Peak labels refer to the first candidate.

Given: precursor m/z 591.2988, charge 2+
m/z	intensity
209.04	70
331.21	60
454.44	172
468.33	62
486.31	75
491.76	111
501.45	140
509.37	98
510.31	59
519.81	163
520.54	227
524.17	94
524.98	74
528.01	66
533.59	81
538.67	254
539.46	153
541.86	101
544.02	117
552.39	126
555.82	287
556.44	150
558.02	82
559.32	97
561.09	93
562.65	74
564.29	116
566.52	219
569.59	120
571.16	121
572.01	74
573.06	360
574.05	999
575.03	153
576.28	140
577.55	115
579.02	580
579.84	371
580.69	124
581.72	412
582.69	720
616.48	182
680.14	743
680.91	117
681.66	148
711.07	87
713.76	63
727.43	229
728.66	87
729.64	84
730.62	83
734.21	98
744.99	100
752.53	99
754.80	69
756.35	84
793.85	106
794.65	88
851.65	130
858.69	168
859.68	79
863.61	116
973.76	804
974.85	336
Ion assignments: 501.45 (y5), 566.52 (b5), 582.69 (precursor-H2O^2+), 616.48 (y6), 681.66 (b6), 729.64 (y7), 752.53 (b7), 851.65 (b8), 858.69 (y8), 859.68 (y8 isotope), 973.76 (y9), 974.85 (y9 isotope)
Top hit: AHDELDAVVGR
Confidence: high, 99%
Modified residues: none
Calculated monoisotopic mass: 1180.5836 Da
Error: -0.5 ppm
Intensity explained: 26%
Bond coverage: 7 of 10
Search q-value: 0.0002
Observed mass: 1180.583 Da
Order not shown by the fragments: A1-H2, V9-R11

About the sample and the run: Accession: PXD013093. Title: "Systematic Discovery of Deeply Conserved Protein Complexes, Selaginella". Taxon: Selaginella moellendorffii. Sample details: run type: fraction series; material: green tissue; extract: native protein extract, size exclusion chromatography; fraction: SEC fraction 03. The enzyme used for digestion was trypsin. Data were collected on Orbitrap Fusion Lumos. Expect fragment mass errors of up to 0.5 m/z.